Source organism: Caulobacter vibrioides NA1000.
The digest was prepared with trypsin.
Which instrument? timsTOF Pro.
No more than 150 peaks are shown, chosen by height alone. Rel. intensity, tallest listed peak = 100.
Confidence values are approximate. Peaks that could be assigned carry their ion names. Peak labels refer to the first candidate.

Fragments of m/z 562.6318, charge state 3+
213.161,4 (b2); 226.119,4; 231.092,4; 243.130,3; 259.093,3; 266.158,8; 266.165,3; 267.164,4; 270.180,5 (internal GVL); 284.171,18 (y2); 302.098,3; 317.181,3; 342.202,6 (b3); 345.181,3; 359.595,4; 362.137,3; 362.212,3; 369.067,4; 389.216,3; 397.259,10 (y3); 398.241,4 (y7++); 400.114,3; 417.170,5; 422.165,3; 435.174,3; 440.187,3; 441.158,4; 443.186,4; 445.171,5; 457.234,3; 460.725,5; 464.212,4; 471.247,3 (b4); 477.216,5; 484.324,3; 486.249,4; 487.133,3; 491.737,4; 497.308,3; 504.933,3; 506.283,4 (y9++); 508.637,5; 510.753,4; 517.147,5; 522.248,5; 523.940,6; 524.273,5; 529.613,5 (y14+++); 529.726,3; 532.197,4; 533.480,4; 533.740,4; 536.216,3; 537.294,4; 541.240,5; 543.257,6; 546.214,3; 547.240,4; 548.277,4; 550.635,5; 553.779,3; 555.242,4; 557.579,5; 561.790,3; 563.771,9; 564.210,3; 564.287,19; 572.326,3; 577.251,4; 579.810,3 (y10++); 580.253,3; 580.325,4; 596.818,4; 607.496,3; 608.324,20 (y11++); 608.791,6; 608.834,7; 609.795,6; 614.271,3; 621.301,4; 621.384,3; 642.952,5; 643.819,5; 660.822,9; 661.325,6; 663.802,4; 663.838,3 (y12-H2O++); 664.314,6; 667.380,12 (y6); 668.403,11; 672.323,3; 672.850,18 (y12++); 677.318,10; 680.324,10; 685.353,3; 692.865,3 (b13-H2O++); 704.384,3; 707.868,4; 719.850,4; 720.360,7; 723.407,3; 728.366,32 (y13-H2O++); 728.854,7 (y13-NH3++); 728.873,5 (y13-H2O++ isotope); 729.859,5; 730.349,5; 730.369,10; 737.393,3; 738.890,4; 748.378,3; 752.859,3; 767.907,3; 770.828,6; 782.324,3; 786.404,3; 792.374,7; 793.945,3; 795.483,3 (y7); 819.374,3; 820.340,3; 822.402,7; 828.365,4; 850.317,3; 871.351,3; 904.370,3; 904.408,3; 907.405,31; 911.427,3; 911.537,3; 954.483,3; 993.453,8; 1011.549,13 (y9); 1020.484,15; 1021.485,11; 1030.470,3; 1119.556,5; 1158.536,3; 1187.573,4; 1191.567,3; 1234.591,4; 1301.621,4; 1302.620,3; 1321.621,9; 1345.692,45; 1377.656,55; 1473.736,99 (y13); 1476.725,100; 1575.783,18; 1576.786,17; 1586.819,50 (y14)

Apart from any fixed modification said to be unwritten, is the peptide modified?
No, there is none to report.

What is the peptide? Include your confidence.
VIEEGFTDKNGVLHK
ID confidence: very strong
Likely also present: IVVGSNVIDHEHVDR [z=3] - y3 389.216, y6 792.374, y7 907.405, y8 1020.484, y9 1119.556, y12 1377.656, y13 1476.725, y14 1575.783